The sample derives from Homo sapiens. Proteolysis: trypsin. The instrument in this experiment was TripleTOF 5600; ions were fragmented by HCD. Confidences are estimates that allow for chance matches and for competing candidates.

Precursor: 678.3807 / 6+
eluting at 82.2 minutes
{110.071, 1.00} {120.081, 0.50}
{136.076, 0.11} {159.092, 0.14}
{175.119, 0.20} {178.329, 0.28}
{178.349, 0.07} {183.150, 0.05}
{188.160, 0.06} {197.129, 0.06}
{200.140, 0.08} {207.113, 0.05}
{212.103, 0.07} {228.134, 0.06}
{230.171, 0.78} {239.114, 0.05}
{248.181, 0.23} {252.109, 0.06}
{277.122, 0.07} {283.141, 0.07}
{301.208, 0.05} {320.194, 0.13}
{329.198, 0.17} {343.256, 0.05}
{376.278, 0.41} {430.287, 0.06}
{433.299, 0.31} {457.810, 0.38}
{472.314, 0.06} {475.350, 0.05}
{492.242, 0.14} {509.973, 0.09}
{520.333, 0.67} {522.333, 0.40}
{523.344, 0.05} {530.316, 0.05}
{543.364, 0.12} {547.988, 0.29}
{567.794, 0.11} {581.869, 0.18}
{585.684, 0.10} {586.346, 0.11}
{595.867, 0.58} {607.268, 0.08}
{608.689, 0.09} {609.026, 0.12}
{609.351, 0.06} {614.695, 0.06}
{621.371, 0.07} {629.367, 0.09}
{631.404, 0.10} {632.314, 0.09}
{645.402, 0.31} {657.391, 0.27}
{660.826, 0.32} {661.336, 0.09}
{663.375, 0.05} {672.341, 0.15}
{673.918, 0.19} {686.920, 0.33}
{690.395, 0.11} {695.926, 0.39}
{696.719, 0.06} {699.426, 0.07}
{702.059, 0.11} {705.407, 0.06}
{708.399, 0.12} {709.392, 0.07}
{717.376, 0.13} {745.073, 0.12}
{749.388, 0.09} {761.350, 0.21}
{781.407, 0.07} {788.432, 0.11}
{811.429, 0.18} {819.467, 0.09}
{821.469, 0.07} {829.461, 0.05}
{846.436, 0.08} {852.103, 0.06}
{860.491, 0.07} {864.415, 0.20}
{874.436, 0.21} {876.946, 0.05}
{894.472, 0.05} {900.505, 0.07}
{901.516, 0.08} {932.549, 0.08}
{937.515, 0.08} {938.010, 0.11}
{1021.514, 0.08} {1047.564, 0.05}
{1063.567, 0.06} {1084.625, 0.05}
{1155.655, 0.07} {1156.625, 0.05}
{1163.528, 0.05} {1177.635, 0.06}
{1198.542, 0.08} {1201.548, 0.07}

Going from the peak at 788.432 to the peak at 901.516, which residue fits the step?
The residue matching the gap of 113.084 is leucine or isoleucine (L/I), residue mass 113.084.

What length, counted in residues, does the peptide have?
Number of residues: 27.

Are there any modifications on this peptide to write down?
Yes, this peptide has a TMT 6/10/11-plex tag on the N-terminus, a TMT 6/10/11-plex tag on K2, a TMT 6/10/11-plex tag on K18 and a TMT 6/10/11-plex tag on K27.

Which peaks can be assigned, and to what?
  376.278 y1 +K(tmt)
  433.299 y2 +G
  520.333 y3 +S
  657.391 y4 +H
  329.198 y4 2+
  788.432 y5 +M
  901.516 y6 +L
  1177.635 y8 +FE
  860.491 y11 2+ +NK(tmt)A
  343.256 b1 +(tmt)-I
  457.810 b4 2+ +K(tmt)VD
  522.333 b5 2+ +E
  595.867 b6 2+ +F
  645.402 b7 2+ +V
  695.926 b8 2+ +T
  509.973 b9 3+ +H
  547.988 b10 3+ +N
  585.684 b11 3+ +L
  614.695 b12 3+ +S
  702.059 b14 3+ +FD
  745.073 b15 3+ +E
  320.194 y4-H2O 2+
  686.920 b8-H2O 2+
  200.140 int. NL-CO
  228.134 int. NL
  239.114 int. TH
  252.109 int. HN
  277.122 int. EF
  472.314 int. NK(tmt)
  110.071 imm(H)
  120.081 imm(F)
  230.171 cleaved tag

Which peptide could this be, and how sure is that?
  (tmt)-IK(tmt)VDEFVTHNLSFDEINK(tmt)AFELMHSGK(tmt) [99%]

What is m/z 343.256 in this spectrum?
m/z 343.256 is identified as b1, representing the first residue (I), charge 1+.